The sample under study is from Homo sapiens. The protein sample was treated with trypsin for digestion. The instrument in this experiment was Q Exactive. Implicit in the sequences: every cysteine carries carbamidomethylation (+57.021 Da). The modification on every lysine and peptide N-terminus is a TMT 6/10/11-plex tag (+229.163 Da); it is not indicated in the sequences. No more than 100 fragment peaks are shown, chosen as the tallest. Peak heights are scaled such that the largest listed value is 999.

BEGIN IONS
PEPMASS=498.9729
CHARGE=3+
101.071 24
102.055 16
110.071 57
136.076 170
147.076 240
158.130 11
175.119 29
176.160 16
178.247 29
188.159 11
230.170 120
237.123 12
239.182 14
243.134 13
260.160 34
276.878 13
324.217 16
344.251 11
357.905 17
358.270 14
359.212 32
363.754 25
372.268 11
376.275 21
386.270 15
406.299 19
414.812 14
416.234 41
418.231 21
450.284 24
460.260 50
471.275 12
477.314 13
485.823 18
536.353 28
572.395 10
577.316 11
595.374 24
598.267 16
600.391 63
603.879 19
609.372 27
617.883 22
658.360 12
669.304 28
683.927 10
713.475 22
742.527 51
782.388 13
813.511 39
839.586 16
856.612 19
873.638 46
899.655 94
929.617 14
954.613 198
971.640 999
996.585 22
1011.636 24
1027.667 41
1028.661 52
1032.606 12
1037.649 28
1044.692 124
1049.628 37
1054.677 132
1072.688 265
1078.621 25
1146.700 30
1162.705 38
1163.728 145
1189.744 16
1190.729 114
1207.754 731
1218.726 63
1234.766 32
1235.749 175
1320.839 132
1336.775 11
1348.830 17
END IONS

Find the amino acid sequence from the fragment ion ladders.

The neutral mass of the precursor (m/z 498.9729, 3+) is 1493.897 Da.

b ions, from the N-terminus, starting at a proton (1.007):
b1 386.270: +385.263 = R with the terminal +229.16
b3 856.612: +470.342 = a gap that could be K(+229.16) + L/I
b4 971.640: +115.028 = D
b5 1072.688: +101.048 = T
b6 1235.749: +163.061 = Y
b7 1348.830: +113.081 = L/I
Step from the last b ion to MH+ less water: 128.06 = Q

These steps get as far as R[470.342]DTYLQ, leaving the gaps open. Each L may be isoleucine.

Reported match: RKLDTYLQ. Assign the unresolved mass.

K(tmt)L weighs 470.342, for the gap of 470.342.
Total: 1493.897 Da calculated, 1493.897 Da from the precursor.

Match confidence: 99%
Marked peaks: immonium Q = 101.071; immonium Y = 136.076; y(1) = 147.076; tag ion = 230.170; y(2)-NH3 = 243.134; y(2) = 260.160; b(2)-NH3(2+) = 363.754; b(2)(2+) = 372.268; b(1) = 386.270; b(4)-H2O(2+) = 477.314; b(6)-H2O(2+) = 609.372; b(3)-NH3 = 839.586; b(3) = 856.612; b(4)-NH3 = 954.613; b(4) = 971.640; a(5) = 1044.692; b(5)-H2O = 1054.677; b(5) = 1072.688; a(6) = 1207.754; b(6)-NH3 = 1218.726; b(6) = 1235.749; a(7) = 1320.839; b(7) = 1348.830